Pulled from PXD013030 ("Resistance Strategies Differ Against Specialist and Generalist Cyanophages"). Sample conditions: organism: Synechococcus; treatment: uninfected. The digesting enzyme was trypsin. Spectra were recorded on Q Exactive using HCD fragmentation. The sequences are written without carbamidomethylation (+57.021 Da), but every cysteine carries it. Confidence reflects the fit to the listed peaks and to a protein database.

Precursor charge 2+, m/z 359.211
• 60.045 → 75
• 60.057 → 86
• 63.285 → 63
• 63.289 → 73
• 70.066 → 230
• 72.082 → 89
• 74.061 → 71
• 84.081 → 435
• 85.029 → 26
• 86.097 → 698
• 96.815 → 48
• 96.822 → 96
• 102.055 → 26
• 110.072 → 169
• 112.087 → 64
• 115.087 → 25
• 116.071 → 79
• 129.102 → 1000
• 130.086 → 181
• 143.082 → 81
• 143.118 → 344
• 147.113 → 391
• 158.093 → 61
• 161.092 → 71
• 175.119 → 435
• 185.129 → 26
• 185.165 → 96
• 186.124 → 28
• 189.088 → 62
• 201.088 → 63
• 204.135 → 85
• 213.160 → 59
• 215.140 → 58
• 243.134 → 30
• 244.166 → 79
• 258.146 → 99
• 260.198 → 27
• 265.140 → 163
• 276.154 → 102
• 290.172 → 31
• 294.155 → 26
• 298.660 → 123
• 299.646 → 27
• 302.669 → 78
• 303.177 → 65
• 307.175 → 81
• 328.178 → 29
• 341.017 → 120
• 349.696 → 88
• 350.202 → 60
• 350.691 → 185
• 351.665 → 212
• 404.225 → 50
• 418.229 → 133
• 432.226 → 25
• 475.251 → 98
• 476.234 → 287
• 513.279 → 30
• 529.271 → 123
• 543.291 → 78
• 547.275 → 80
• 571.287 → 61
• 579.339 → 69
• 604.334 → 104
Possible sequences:
  LASGELK, moderate
Neutral mass: 716.407 Da
Explained peaks: y1-H2O = 129.102, imm(L/I) = 86.097, imm(K-NH3) = 84.081, y1 = 147.113, y1-NH3 = 130.086, y6 = 604.334, y5-H2O++ = 258.146, a3 = 244.166, y6++ = 302.669, imm(S) = 60.045, precursor-H2O++ = 350.202, y2 = 260.198, imm(E) = 102.055, y6-NH3++ = 294.155, b2 = 185.129